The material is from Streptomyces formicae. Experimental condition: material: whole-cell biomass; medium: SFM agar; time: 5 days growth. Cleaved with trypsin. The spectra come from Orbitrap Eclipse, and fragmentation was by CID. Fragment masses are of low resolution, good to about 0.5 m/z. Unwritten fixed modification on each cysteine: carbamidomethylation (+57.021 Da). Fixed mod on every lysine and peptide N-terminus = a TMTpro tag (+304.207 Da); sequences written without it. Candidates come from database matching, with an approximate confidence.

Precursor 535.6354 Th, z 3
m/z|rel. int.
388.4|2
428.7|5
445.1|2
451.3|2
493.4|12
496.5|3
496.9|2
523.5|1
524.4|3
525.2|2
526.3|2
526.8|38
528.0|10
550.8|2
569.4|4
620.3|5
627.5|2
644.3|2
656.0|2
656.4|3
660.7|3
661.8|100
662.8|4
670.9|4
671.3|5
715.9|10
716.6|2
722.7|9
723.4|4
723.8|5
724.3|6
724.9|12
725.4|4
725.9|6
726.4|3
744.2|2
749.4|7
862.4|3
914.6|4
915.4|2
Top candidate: AEDELVEALRR (good)
Molecular formula: C62[13C]7H118N18[15N]2O23; Intensity explained: 16%; Bonds covered: 6 of 10; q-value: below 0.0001; Protein match: Exoenzymes regulatory protein AepA in lipid-linked oligosaccharide synthesis cluster (KY5_0439c, A0A291Q1R6); Species: Streptomyces formicae; Order not fixed by the main ion series: A1-E2, E7-R10
Interpreted peaks: 428.7: y7(2+); 493.4: y8(2+); 550.8: y9(2+); 620.3: b3; 644.3: y5; 715.9: b10(2+); 749.4: b4; 862.4: b5